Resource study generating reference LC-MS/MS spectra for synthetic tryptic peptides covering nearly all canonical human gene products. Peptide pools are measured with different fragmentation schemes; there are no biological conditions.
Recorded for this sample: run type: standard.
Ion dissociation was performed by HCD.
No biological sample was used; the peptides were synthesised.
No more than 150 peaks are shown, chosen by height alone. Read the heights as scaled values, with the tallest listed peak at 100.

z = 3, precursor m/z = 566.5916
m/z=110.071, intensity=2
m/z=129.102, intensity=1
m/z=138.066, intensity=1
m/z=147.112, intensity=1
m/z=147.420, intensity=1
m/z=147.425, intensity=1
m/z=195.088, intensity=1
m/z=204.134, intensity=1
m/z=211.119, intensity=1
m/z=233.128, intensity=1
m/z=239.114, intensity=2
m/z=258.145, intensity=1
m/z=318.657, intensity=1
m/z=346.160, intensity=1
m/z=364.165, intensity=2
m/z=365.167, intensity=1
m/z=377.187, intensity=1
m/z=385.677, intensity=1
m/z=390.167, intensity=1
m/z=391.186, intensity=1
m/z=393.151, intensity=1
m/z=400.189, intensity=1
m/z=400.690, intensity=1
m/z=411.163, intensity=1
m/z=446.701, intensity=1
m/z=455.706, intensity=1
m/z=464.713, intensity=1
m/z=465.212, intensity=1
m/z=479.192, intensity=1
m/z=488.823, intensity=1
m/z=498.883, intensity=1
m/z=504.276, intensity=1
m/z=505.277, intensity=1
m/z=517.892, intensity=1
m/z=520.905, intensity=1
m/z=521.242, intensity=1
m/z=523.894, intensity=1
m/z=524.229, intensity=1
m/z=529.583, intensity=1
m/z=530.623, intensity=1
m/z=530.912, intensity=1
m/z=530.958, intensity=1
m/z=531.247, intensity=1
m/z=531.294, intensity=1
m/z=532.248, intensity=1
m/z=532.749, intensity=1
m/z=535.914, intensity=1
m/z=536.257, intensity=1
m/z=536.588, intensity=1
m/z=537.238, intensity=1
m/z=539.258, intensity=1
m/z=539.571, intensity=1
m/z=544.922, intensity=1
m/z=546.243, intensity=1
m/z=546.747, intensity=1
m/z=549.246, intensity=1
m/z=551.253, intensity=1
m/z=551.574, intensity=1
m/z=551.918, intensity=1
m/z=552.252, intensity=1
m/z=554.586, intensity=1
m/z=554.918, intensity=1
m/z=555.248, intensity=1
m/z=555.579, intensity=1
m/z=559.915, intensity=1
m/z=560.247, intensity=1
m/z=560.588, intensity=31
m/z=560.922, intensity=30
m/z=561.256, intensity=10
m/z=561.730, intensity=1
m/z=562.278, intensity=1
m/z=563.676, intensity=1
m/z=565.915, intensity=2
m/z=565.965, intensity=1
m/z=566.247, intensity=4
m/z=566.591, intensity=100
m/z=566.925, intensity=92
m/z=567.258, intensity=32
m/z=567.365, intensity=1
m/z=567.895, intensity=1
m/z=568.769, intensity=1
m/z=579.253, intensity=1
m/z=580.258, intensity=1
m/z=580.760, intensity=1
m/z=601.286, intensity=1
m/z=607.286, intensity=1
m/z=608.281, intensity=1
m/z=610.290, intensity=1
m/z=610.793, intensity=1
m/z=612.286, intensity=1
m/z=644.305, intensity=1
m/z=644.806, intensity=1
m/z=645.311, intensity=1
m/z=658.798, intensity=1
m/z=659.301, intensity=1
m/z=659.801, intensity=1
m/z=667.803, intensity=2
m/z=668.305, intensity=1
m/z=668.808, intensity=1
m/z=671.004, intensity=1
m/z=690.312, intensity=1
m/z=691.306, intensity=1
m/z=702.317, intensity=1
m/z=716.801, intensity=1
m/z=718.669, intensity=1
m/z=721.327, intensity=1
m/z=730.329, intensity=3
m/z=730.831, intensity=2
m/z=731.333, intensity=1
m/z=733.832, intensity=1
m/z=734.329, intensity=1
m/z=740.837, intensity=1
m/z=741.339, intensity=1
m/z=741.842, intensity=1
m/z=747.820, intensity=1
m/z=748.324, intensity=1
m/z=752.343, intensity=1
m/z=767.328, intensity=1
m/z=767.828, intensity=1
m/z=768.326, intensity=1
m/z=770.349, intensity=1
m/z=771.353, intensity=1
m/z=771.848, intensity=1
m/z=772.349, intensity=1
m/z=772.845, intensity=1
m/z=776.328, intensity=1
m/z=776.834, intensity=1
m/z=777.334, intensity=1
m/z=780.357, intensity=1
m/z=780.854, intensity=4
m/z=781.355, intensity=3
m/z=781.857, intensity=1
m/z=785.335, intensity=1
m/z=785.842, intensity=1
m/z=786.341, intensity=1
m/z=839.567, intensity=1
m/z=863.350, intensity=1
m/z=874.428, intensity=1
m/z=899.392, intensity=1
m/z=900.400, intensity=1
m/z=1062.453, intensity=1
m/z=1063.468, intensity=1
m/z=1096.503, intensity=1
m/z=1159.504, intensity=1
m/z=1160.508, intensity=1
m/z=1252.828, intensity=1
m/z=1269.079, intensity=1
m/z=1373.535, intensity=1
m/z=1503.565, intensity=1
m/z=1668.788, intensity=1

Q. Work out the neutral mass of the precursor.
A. The calculation (m/z − 1.00728) × 3 returns 1696.753 Da.

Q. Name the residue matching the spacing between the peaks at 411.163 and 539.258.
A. For a gap of 128.095, the match is lysine (K), with residue mass 128.095.

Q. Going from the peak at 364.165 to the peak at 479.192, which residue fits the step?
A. Gap: 115.027 | Match: aspartate (D) | Residue mass: 115.027

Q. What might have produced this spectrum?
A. HTGDKPYEYKDC(+57.02)GK
Assignment confidence: 99%

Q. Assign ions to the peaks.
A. 147.11 (y1 +K); 204.13 (y2 +G); 364.17 (y3 +C(+57.02)); 479.19 (y4 +D); 607.29 (y5 +K); 770.35 (y6 +Y); 385.68 (y6++); 899.39 (y7 +E); 1062.45 (y8 +Y); 1159.50 (y9 +P); 580.26 (y9++); 644.31 (y10++ +K); 730.33 (y12++ +GD); 780.85 (y13++ +T); 520.91 (y13+++); 239.11 (b2 +HT); 411.16 (b4 +GD); 539.26 (b5 +K); 318.66 (b6++ +P); 400.19 (b7++ +Y); 464.71 (b8++ +E); 546.24 (b9++ +Y); 610.29 (b10++ +K); 667.80 (b11++ +D); 747.82 (b12++ +C(+57.02)); 776.33 (b13++ +G); 129.10 (y1-H2O); 752.34 (y6-H2O); 721.33 (y12-H2O++); 771.85 (y13-H2O++); 393.15 (b4-H2O); 521.24 (b5-H2O); 391.19 (b7-H2O++); 455.71 (b8-H2O++); 537.24 (b9-H2O++); 601.29 (b10-H2O++); 658.80 (b11-H2O++); 767.33 (b13-H2O++); 211.12 (a2); 560.59 (prec-H2O+++); 566.59 (prec+++); 390.17 (internal PYE); 110.07 (imm. H); 365.17 (y3 isotope); 400.69 (b7++ isotope); 465.21 (b8++ isotope); 546.75 (b9++ isotope); 560.92 (prec-H2O+++ isotope); 561.26 (prec-H2O+++ 2nd isotope); 566.93 (prec+++ isotope); 567.26 (prec+++ 2nd isotope); 580.76 (y9++ isotope); 610.79 (b10++ isotope); 644.81 (y10++ isotope); 645.31 (y10++ 2nd isotope); 659.30 (b11-H2O++ isotope); 659.80 (b11-H2O++ 2nd isotope); 668.31 (b11++ isotope); 668.81 (b11++ 2nd isotope); 730.83 (y12++ isotope); 731.33 (y12++ 2nd isotope); 748.32 (b12++ isotope); 767.83 (b13-H2O++ isotope); 768.33 (b13-H2O++ 2nd isotope); 771.35 (y6 isotope); 772.35 (y13-H2O++ isotope); 772.85 (y13-H2O++ 2nd isotope); 776.83 (b13++ isotope); 777.33 (b13++ 2nd isotope); 781.36 (y13++ isotope); 781.86 (y13++ 2nd isotope); 900.40 (y7 isotope); 1160.51 (y9 isotope)